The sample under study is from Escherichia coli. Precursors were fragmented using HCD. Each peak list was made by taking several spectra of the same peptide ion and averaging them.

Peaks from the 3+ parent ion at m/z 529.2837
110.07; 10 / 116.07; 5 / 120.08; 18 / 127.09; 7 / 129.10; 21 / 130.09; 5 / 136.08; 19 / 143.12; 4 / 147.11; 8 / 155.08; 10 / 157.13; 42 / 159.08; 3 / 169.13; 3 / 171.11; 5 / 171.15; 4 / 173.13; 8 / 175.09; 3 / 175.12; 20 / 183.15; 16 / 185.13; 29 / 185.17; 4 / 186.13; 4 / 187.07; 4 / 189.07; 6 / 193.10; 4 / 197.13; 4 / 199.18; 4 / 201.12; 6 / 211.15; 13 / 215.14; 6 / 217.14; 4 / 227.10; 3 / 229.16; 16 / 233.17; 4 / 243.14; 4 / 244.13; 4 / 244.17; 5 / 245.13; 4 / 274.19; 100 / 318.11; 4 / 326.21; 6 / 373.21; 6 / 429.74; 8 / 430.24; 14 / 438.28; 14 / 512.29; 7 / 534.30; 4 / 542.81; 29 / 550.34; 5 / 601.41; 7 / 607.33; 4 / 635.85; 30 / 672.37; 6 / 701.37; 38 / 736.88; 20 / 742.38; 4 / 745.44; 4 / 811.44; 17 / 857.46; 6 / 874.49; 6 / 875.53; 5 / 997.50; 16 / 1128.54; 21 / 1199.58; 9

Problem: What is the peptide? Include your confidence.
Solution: {"LAMGEPISEIRDVR": "99%"}

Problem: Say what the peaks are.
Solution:
  175.12 y1
  274.19 y2
  542.81 y9^2
  607.33 y10^2
  635.85 y11^2
  701.37 y12^2
  736.88 y13^2
  185.13 b2
  857.46 y7-NH3
  534.30 y9-NH3^2
  157.13 a2
  159.08 internal GE-CO
  173.13 internal IS-CO
  183.15 internal PI-CO
  187.07 internal GE
  189.07 internal MG
  201.12 internal IS
  211.15 internal PI
  215.14 internal EI-CO
  227.10 internal EP
  243.14 internal EI
  318.11 internal MGE

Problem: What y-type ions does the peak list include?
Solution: y1, y2, y9, y10, y11, y12 and y13.